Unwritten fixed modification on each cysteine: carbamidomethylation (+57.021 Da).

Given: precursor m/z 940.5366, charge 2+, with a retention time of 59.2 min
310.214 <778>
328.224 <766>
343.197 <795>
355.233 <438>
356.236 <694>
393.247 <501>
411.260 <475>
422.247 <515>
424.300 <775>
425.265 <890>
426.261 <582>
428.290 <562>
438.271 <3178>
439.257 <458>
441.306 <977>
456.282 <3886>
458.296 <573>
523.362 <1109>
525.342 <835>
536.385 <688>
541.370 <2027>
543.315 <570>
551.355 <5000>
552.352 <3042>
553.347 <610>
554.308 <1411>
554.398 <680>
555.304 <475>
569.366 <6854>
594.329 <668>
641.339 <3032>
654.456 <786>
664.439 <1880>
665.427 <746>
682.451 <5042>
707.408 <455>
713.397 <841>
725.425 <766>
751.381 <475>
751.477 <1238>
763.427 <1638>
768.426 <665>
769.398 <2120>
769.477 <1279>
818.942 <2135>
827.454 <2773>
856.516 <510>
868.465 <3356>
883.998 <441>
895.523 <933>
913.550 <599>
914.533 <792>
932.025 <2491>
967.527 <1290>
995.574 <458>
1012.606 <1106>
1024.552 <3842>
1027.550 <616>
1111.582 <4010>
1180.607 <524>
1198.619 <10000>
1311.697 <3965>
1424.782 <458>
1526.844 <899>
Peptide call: LLQTLISSGVVQSEHIR - 0.99
Mass error: +3.2 ppm
Intensity explained: 82%
Cleavages seen: 14 of 16
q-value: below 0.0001
Ions assigned:
  1198.619 y11
  569.366 b5
  682.451 b6
  551.355 b5-H2O
  1111.582 y10
  1311.697 y12
  456.282 b4
  1024.552 y9
  868.465 y7
  438.271 b4-H2O
  641.339 y5
  827.454 y15++
  932.025 precursor-NH3++
  818.942 y15-NH3++
  769.398 y6
  541.370 a5
  664.439 b6-H2O
  763.427 y14++
  554.308 y4
  967.527 y8
  769.477 b7
  751.477 b7-H2O
  1012.606 b10
  895.523 b9-H2O
  425.265 y3
  343.197 LQT internal
  654.456 a6
  310.214 TLI-H2O internal
  328.224 TLI internal
  665.427 b6-NH3
  913.550 b9
  428.290 a4
  1180.607 y11-H2O
  856.516 b8
  751.381 y6-H2O
  439.257 b4-NH3
  995.574 b10-NH3
  1424.782 y13
  883.998 y16++
  355.233 b3

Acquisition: The biological source of the sample is Adineta vaga. Recorded for this sample: material: whole animal soluble protein extract. The digest was prepared with trypsin. Measured on timsTOF Pro.